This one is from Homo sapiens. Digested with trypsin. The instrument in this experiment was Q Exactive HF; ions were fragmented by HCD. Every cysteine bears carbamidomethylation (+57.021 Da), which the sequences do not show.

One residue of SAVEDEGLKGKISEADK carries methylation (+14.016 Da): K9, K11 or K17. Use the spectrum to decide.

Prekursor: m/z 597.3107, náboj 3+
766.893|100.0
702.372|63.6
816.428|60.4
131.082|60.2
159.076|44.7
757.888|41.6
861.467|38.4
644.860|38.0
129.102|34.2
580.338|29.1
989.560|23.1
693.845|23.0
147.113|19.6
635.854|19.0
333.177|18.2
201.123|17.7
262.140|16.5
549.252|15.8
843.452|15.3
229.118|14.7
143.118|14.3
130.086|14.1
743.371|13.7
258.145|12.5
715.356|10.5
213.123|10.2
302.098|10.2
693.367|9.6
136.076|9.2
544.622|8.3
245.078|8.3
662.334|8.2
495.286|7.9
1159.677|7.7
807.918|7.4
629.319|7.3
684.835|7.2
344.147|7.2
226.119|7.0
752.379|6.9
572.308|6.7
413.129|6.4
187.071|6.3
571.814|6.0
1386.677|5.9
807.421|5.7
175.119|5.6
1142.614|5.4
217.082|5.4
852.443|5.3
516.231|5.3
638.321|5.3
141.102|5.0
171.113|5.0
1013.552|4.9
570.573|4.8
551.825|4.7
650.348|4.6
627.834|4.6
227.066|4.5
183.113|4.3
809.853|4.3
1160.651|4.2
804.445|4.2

It is K11, and not K9, that fits y7 at 804.445 and y8 at 861.467. A fit to y1 at 147.113, y2 at 262.140 and y3 at 333.177 is obtained with K11 and not with K17. K11 is the site: SAVEDEGLKGK[Methyl]ISEADK.

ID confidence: probable
Peak assignments: y1 +K at 147.113; y2 +D at 262.140; y3 +A at 333.177; y5 +SE at 549.252; y6 +I at 662.334; y7 +K[Methyl] at 804.445; y8 +G at 861.467; y9 +K at 989.560; y9++ at 495.286; y10++ +L at 551.825; y11 +G at 1159.677; y11++ at 580.338; y12++ +E at 644.860; y13++ +D at 702.372; y14++ +E at 766.893; y15++ +V at 816.428; y15+++ at 544.622; b2 +SA at 159.076; b3 +V at 258.145; y1-H2O at 129.102; y1-NH3 at 130.086; y8-H2O at 843.452; y12-H2O++ at 635.854; y13-H2O++ at 693.367; y14-H2O++ at 757.888; y15-H2O++ at 807.421; y15-NH3++ at 807.918; a2 at 131.082; internal-AV-CO at 143.118; internal-AV at 171.113; internal-IS-H2O at 183.113; internal-EG at 187.071; internal-IS at 201.123; internal-SE at 217.082; internal-ED-H2O at 227.066; internal-VE at 229.118; internal-ED at 245.078; internal-DEG at 302.098; internal-VED at 344.147